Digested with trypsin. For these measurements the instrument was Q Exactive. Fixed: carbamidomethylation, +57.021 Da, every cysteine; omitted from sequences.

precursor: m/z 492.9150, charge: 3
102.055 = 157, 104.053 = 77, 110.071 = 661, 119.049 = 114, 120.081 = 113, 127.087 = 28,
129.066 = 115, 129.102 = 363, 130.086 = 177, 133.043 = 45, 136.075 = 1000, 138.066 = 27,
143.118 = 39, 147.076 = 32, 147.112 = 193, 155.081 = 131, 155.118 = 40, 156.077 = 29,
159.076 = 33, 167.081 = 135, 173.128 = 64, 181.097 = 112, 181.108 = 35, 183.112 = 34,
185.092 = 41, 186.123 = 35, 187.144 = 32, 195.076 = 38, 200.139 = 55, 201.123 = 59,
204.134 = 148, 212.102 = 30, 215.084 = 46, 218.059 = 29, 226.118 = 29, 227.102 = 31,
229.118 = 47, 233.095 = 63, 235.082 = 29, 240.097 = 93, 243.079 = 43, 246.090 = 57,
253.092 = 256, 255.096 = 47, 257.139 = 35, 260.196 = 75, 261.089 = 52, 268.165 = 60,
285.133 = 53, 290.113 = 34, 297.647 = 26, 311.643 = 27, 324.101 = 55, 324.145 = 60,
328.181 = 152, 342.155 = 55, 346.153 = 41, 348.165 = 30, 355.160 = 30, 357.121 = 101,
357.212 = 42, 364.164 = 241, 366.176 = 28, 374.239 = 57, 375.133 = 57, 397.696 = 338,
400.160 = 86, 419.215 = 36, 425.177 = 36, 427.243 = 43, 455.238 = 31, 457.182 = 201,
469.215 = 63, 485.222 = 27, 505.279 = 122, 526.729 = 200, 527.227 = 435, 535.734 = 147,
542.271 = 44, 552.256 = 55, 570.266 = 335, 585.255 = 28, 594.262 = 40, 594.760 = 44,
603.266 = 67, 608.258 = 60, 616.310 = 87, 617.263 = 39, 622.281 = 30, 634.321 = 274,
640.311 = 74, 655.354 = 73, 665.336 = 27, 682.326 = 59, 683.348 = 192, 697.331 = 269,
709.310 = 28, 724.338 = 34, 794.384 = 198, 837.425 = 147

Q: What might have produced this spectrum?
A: IGFHDIPGIYCGK [99%]

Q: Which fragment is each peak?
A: 110.07 H immonium; 120.08 F immonium; 127.09 internal PG-CO; 129.10 y1-H2O; 130.09 y1-NH3; 133.04 C(cam) immonium; 136.08 Y immonium; 143.12 a2; 147.11 y1; 155.08 internal PG; 186.12 y2-H2O; 201.12 internal DI-CO; 204.13 y2; 218.06 internal CG; 229.12 internal DI; 253.09 internal HD; 257.14 internal FH-CO; 268.17 internal IPG; 285.13 internal FH; 324.10 internal YC; 342.16 internal GFH; 346.15 y3-H2O; 364.16 y3; 366.18 internal HDI; 397.70 y7 2+; 400.16 internal FHD; 419.22 b8 2+; 427.24 a4; 455.24 b4; 457.18 internal GFHD; 527.23 y4; 542.27 a5; 552.26 b5-H2O; 570.27 b5; 640.31 y5; 655.35 a6; 665.34 b6-H2O; 682.33 y12 2+; 683.35 b6; 697.33 y6; 794.38 y7; 837.43 b8

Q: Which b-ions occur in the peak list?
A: b4, b5, b6 and b8.

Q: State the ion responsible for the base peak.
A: The identity of the m/z 136.075 peak is Y immonium: the immonium ion of tyrosine.